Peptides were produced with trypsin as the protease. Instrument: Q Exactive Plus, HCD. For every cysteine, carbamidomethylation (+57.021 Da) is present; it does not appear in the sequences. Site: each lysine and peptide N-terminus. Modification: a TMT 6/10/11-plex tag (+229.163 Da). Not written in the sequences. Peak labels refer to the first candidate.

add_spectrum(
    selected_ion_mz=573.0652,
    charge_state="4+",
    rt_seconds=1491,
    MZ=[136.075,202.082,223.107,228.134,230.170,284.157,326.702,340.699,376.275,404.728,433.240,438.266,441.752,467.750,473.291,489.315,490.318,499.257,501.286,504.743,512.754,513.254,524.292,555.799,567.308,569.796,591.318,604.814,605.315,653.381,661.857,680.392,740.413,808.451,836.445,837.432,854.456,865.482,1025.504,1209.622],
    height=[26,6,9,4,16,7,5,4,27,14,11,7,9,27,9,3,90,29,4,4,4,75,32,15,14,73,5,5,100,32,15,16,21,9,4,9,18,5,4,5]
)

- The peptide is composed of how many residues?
  A total of 16 residues.

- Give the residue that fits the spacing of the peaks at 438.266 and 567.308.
  gap=129.042; residue=glutamate (E); residue mass=129.043

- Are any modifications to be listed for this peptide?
  The answer is no.

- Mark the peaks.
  [(605.315, "b9(2+)"), (490.318, "y2"), (513.254, "b7(2+)"), (569.796, "b8(2+)"), (653.381, "y3"), (376.275, "y1"), (136.075, "imm(Y)"), (740.413, "y4"), (854.456, "y5"), (230.170, "tag ion"), (680.392, "b4"), (661.857, "b10(2+)"), (567.308, "b3"), (404.728, "b5(2+)"), (433.240, "b6(2+)"), (473.291, "y2-NH3"), (808.451, "b5"), (837.432, "y5-NH3"), (438.266, "b2"), (284.157, "b3(2+)"), (202.082, "int NS"), (1209.622, "b9"), (836.445, "y5-H2O"), (1025.504, "b7"), (228.134, "int LN"), (340.699, "b4(2+)"), (504.743, "b7-NH3(2+)")]

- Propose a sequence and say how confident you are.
  AHEIQGCLALLNSYNK
Confidence: 99%

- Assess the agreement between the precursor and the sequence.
  The m/z calculates to 573.0661, so the error is -1.6 ppm.

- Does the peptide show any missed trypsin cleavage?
  Missed sites: 0.

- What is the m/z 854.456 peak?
  Assignment for m/z 854.456: y5, i.e. the last 5 residues (NSYNK), charge 1+.

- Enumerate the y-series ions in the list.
  y1, y2, y3, y4 and y5.